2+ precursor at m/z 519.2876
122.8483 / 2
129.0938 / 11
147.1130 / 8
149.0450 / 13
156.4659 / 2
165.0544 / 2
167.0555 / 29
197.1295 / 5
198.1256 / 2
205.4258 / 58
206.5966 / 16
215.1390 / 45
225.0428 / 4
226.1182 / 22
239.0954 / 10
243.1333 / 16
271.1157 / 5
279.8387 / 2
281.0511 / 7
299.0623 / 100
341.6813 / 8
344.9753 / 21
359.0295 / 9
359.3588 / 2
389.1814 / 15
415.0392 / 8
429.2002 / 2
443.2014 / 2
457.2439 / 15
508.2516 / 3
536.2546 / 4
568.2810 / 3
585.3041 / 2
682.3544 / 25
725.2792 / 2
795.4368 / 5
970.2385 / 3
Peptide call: EIIPQYFK, secure, 99%
PTMs: none
Formula: C51H76N10O13
Calculated mass: 1036.5593 Da
Mass error: +1.3 ppm
Intensity explained: 29%
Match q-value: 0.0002
From protein: S9 family peptidase (PFDSM3638_01530, A0A5C0XQD1)
Position in protein: 191-198
Species: Pyrococcus furiosus
Observed mass: 1036.561 Da
Order not fixed by the main ion series: E1-I2, Y6-F7
Annotated peaks: y1+ 147.1130, y3+ 457.2439, y4+ 585.3041, y5+ 682.3544, y5++ 341.6813, y6+ 795.4368, b2+ 243.1333, y4-NH3+ 568.2810, a2+ 215.1390, PQY internal 389.1814

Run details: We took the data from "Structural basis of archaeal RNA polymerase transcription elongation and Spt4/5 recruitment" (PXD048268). organism=Pyrococcus furiosus. Sample conditions: strain: HisOnly; material: His-tag affinity eluate from cell lysate; genotype: plasmid expressing 6xHis-tag only; treatment: pulldown bait: His-tag only (control); time: 12 hours growth; medium: half-strength SME with yeast extract, peptone, pyruvate; setting: 95 °C, anaerobic. Enzymatic digestion was performed using trypsin. Measured on Q Exactive HF.